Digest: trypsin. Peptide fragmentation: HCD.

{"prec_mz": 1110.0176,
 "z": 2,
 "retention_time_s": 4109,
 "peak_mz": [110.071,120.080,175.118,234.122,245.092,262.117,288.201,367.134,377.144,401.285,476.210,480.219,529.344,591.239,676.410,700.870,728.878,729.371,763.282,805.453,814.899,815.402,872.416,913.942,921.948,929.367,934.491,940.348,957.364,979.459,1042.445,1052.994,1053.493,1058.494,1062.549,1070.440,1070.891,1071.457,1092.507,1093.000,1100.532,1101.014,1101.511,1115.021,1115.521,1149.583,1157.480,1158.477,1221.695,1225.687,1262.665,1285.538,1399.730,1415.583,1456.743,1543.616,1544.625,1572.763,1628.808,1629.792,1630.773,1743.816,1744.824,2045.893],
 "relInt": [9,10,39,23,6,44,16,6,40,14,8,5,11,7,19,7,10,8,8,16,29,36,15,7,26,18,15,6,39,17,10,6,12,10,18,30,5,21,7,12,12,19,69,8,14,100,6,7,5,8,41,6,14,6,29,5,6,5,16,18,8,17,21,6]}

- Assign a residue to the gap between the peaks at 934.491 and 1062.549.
  The match is glutamine (Q): gap 128.058, residue mass 128.059.

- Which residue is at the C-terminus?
  Arginine [R].

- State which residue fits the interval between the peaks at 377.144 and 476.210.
  Observed difference: 99.066. Matching residue: valine (V). Residue mass: 99.068.

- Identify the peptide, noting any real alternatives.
  NFDVDGDGHISQEEFQIIR (prob. 99%)

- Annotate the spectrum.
  175.118 y_1 +R; 288.201 y_2 +I; 401.285 y_3 +I; 529.344 y_4 +Q; 676.410 y_5 +F; 805.453 y_6 +E; 934.491 y_7 +E; 1062.549 y_8 +Q; 1149.583 y_9 +S; 1262.665 y_10 +I; 1399.730 y_11 +H; 1456.743 y_12 +G; 728.878 y_12++; 814.899 y_14++ +GD; 1743.816 y_15 +D; 872.416 y_15++; 921.948 y_16++ +V; 979.459 y_17++ +D; 1052.994 y_18++ +F; 262.117 b_2 +NF; 377.144 b_3 +D; 476.210 b_4 +V; 591.239 b_5 +D; 763.282 b_7 +GD; 957.364 b_9 +GH; 1070.440 b_10 +I; 1157.480 b_11 +S; 1285.538 b_12 +Q; 1543.616 b_14 +EE; 245.092 b_2-NH3; 234.122 a_2; 929.367 a_9; 1101.014 parent-H2O++; 1101.511 parent-NH3++; 367.134 int GDGH; 110.071 immonium H; 120.080 immonium F; 815.402 y_14++ isotope; 1053.493 y_18++ isotope; 1158.477 b_11 isotope; 1544.625 b_14 isotope; 1744.824 y_15 isotope

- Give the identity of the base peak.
  m/z 1149.583, ion y_9, the last 9 residues (SQEEFQIIR), charge 1+.

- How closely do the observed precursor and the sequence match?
  The m/z calculates to 1110.0218, so the error is -3.8 ppm.

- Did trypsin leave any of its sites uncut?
  There are none.